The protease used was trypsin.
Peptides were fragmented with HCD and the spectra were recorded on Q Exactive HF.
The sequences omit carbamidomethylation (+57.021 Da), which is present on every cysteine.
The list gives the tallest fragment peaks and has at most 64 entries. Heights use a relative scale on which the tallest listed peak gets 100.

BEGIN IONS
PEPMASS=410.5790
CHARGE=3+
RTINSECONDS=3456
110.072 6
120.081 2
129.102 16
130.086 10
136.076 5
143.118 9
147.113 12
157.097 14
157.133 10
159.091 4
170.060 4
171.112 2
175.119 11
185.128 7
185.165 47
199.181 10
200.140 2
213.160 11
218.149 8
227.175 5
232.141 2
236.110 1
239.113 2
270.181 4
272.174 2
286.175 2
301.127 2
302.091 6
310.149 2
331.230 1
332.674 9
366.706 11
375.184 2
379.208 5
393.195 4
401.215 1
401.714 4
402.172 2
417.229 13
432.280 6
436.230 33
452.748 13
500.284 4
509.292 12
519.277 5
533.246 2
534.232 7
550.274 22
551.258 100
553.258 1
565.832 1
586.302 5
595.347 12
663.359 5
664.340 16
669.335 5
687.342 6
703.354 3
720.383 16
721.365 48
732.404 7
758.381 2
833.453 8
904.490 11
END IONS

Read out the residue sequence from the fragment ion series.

The precursor m/z of 410.5790 at charge 3+ translates to a neutral mass of 1228.715 Da.

The y ions, taken from the C-terminus, build up from water plus a proton (19.018):
y1 147.113: +128.095 = K
y2 218.149: +71.036 = A
y3 331.230: +113.081 = L/I
y4 432.280: +101.050 = T
y5 595.347: +163.067 = Y
y6 732.404: +137.057 = H
y7 833.453: +101.049 = T
y8 904.490: +71.037 = A
Intact peptide (MH+) less the final y ion: 325.23 = a gap, not read here

Result: (325.23 Da)ATHYTLAK, incomplete where a mass is shown. Read L as L or I.

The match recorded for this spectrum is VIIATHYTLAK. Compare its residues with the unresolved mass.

325.23: VII, 325.237 by calculation
Calculated mass 1228.718 Da; observed 1228.715 Da.

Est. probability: 99%
Matched peaks:
imm H: 110.072
y1-H2O: 129.102
y1-NH3: 130.086
imm Y: 136.076
y1: 147.113
a2: 185.165
y2-H2O: 200.140
b2: 213.160
y2: 218.149
internal-IAT: 286.175
internal-ATH: 310.149
y3: 331.230
y6^2+: 366.706
y7^2+: 417.229
y4: 432.280
y8^2+: 452.748
y9-H2O^2+: 500.284
y9^2+: 509.292
y10^2+: 565.832
y5: 595.347
y6: 732.404
y7: 833.453
y8: 904.490